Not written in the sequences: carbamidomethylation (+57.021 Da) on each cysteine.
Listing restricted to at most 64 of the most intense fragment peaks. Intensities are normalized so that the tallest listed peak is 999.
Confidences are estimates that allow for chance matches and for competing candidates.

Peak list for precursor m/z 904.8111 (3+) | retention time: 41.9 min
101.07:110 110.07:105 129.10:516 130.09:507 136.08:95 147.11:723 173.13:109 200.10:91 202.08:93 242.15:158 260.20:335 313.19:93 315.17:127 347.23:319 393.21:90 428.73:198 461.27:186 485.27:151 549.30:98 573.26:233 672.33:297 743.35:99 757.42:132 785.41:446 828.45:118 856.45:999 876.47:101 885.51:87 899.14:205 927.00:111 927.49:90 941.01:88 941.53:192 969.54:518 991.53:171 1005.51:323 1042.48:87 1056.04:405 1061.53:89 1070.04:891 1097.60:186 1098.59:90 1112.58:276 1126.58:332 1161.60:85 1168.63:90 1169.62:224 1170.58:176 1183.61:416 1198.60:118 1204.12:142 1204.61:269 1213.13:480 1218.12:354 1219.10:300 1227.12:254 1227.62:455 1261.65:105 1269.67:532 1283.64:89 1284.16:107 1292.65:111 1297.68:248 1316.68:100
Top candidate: ASREEVLALQAEVAQREEELNSLK, very strong, 99%
Precursor error: +0.9 ppm
Share of listed intensity explained: 70%
Measured neutral mass: 2711.411 Da
Order taken from the database: A1-R3, A14-R16
Annotation:
- Imm-Q, 101.07
- y1-H2O, 129.10
- y1-NH3, 130.09
- y1, 147.11
- int(QA), 200.10
- int(NS), 202.08
- int(LQ), 242.15
- y2, 260.20
- int(ALQ), 313.19
- b3, 315.17
- y3, 347.23
- b7 2+, 393.21
- b8 2+, 428.73
- y4, 461.27
- b9 2+, 485.27
- b10 2+, 549.30
- b5, 573.26
- b6, 672.33
- a7, 757.42
- b7, 785.41
- a8, 828.45
- b8, 856.45
- b16 2+, 876.47
- parent-NH3 3+, 899.14
- b17 2+, 941.01
- b9, 969.54
- b18 2+, 1005.51
- b19-NH3 2+, 1061.53
- b19 2+, 1070.04
- b10, 1097.60
- b20 2+, 1126.58
- b11, 1168.63
- b21 2+, 1183.61
- b22-H2O 2+, 1218.12
- b22 2+, 1227.12
- y10-H2O, 1227.62
- b12, 1297.68
- y11, 1316.68

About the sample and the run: Ions fragmented via HCD. No biological sample was used; the peptides were synthesised.